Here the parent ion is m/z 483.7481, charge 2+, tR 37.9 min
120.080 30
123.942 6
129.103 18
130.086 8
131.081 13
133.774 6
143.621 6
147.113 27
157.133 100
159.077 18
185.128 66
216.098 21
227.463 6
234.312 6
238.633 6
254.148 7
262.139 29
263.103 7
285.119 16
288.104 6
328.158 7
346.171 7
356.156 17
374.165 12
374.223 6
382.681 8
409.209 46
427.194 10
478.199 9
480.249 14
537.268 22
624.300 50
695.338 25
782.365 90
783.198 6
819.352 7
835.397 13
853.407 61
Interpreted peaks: 147.113 is y1, 262.139 is y2, 409.209 is y3, 480.249 is y4, 537.268 is y5, 624.300 is y6, 695.338 is y7, 782.365 is y8, 853.407 is y9, 185.128 is b2, 129.103 is y1-H2O, 130.086 is y1-NH3, 382.681 is y8-H2O++, 835.397 is y9-H2O, 254.148 is b3-H2O, 157.133 is a2, 131.081 is AS-CO internal, 159.077 is AS internal, 216.098 is ASG internal, 263.103 is FD internal, 120.080 is imm. F
Peptide call: IASASGAFDK
Confidence in the match: 99%
Formula: C42H67N11O15
Precursor mass error: -0.2 ppm
Backbone bonds with an ion: 9 of 9
Precursor neutral mass: 965.482 Da

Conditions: Organisms in this study: Vibrio anguillarum and Elsinorevirus NO16. Sample conditions: strain: NO16; material: purified virions; extract: S-Trap trypsin digestion; genome: MH730557. Digestion was done with trypsin. Instrument: Orbitrap Exploris 240 (fragmentation by HCD).